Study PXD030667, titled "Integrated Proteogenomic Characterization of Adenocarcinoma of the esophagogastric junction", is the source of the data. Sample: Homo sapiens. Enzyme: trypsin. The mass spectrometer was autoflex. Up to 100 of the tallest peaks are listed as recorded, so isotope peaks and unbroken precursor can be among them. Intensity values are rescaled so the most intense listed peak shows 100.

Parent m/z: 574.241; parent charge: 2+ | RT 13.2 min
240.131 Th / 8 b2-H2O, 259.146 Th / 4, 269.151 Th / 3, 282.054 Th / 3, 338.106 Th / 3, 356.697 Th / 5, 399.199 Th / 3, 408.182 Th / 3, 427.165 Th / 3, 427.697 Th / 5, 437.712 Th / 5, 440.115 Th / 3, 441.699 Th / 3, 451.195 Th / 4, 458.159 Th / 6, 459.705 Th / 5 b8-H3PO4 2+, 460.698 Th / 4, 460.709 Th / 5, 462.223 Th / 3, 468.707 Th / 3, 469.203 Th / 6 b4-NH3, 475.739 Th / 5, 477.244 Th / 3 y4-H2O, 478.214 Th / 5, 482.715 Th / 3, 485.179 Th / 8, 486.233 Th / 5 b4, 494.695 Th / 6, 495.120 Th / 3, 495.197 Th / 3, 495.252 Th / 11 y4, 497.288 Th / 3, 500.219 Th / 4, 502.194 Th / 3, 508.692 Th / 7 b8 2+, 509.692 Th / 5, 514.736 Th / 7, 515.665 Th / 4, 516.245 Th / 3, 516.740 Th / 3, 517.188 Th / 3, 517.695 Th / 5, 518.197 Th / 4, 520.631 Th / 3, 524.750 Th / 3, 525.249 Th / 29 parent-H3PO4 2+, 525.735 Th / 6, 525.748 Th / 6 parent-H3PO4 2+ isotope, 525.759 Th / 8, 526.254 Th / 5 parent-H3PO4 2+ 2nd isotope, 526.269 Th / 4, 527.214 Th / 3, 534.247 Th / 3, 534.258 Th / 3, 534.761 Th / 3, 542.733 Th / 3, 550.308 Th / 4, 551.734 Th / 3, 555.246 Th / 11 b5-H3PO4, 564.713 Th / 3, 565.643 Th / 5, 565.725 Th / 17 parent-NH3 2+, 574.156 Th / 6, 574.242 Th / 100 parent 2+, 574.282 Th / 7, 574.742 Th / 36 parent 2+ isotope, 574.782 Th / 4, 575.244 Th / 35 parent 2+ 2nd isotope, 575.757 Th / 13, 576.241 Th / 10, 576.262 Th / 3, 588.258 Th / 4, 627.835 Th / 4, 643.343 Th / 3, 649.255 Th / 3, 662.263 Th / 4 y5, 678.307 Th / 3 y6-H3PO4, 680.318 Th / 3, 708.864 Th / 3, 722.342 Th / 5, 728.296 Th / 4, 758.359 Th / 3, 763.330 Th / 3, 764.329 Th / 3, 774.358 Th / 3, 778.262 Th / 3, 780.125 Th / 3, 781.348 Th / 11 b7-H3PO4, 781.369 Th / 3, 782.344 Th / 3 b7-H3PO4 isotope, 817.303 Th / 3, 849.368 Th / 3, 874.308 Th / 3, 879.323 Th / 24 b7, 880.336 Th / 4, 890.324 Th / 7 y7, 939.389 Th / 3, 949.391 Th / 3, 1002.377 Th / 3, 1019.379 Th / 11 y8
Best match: KENNS[Phospho]PEHL - firm, 99%
Modified residues: phosphorylation on S5
Elemental formula: C44H71N14O20P
Calculated monoisotopic mass: 1146.4707 Da
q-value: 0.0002
Taxon: Homo sapiens
Observed mass: 1146.467 Da
Peptide ends: one end was not made by the enzyme
Order taken from the database: P6-E7